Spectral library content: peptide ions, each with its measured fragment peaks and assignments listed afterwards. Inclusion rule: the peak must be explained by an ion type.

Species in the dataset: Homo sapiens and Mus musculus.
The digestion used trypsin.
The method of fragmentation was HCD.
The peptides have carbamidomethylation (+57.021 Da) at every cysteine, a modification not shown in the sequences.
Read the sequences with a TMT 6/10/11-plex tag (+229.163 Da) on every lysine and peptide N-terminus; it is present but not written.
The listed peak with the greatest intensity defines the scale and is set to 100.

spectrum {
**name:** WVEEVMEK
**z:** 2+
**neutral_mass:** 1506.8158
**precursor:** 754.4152
|| Mass || I(rel) || label ||
|| 230.1698 || 100 || tag ion ||
|| 376.2752 || 41 || y1 ||
|| 388.2542 || 15 || a1 ||
|| 416.2487 || 43 || b1 ||
|| 487.3206 || 7 || a2 ||
|| 505.3183 || 12 || y2 ||
|| 515.3185 || 17 || b2 ||
|| 636.3573 || 21 || y3 ||
|| 644.3594 || 18 || b3 ||
|| 735.4263 || 13 || y4 ||
|| 745.4101 || 15 || precursor-H2O^2 ||
|| 773.4003 || 27 || b4 ||
|| 864.4664 || 11 || y5 ||
|| 872.4712 || 21 || b5 ||
|| 975.5074 || 4 || y6-H2O ||
|| 993.5052 || 21 || y6 ||
|| 1003.5078 || 10 || b6 ||
|| 1092.5743 || 21 || y7 ||
|| 1132.5479 || 12 || b7 ||
}
Assignment confidence: high, 99%